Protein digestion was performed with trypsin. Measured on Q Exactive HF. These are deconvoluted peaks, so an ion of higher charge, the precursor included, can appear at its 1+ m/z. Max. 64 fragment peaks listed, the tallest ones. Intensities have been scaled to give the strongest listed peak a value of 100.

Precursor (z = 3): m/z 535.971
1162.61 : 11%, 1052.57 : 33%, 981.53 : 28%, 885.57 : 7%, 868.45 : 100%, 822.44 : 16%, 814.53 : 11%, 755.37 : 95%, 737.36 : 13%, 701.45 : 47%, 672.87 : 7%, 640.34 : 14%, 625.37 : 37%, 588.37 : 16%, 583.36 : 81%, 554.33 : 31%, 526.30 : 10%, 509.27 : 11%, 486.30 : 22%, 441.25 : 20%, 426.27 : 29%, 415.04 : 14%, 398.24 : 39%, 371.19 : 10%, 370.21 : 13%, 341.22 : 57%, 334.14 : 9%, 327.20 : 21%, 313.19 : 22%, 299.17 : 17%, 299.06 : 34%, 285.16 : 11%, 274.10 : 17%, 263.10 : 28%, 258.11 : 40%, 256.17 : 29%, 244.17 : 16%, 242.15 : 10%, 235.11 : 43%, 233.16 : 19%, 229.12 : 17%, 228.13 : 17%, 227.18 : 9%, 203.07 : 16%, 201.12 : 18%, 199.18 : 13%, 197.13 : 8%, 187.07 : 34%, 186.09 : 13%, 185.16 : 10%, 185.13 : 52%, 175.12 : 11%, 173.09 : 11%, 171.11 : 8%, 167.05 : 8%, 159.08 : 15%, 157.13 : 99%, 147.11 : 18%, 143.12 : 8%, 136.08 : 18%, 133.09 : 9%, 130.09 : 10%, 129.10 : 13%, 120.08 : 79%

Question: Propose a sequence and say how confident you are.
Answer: ALAAVQALLS[+27.9949]NQGPPK (90%)

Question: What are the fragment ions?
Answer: y1-H2O at 129.10; y1-NH3 at 130.09; y1 at 147.11; a2 at 157.13; y3++ at 171.11; b2 at 185.13; int QG at 186.09; int LL-CO at 199.18; int LS[+27.9949]-CO at 201.12; int LL at 227.18; int VQ at 228.13; int LS[+27.9949] at 229.12; int AAV at 242.15; y2 at 244.17; b3 at 256.17; int AVQ at 299.17; int QAL at 313.19; b4 at 327.20; y3 at 341.22; int AAVQ at 370.21; y4 at 398.24; b5 at 426.27; y5-NH3 at 509.27; y5 at 526.30; b6 at 554.33; b7 at 625.37; y6 at 640.34; y7-H2O at 737.36; y7 at 755.37; y8 at 868.45; y9 at 981.53; y10 at 1052.57; y11-H2O at 1162.61

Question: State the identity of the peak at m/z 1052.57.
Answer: The ion y10 gives the peak at m/z 1052.57; it corresponds to the last 10 residues (ALLSNQGPPK), charge 1+.

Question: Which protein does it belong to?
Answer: Dynamin-2A (DRP2A, Q9SE83), residues 215 to 230 (other genes whose proteins hold it: 3).

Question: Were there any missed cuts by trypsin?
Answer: No.

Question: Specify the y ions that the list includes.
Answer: y1, y2, y3, y4, y5, y6, y7, y8, y9 and y10.